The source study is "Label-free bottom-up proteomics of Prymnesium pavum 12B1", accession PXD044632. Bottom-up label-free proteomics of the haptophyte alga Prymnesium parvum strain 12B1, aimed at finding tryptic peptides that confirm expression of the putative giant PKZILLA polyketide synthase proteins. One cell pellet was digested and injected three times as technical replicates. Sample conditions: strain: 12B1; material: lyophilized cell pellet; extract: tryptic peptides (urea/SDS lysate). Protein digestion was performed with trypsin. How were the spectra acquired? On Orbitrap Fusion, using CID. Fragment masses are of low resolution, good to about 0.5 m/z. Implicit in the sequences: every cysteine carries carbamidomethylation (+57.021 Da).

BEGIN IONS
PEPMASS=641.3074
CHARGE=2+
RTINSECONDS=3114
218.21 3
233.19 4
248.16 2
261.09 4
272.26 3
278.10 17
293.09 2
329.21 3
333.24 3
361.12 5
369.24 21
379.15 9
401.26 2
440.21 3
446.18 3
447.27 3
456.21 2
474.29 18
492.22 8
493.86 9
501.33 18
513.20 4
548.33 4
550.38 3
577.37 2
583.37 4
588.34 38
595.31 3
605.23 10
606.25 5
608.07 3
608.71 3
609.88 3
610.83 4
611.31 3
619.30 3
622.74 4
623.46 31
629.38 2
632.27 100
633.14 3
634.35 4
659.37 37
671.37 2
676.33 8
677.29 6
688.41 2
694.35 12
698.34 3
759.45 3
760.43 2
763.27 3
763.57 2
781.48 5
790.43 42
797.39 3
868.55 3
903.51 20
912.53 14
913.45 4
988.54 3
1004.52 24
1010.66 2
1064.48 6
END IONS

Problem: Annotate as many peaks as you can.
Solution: y2 = 218.21; b2-NH3 = 261.09; b2 = 278.10; y3 = 333.24; b3-H2O = 361.12; b3 = 379.15; b4-H2O = 474.29; b4 = 492.22; y10-H2O^2 = 493.86; y5 = 501.33; y6 = 588.34; a5 = 595.31; b5-H2O = 605.23; b5 = 623.46; p-H2O^2 = 632.27; y7 = 659.37; b6-H2O = 676.33; b6 = 694.35; b7 = 781.48; y8 = 790.43; y9 = 903.51; y10 = 1004.52; b10 = 1064.48

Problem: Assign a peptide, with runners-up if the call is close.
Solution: YNTLMASPADAK
Assignment confidence: 99%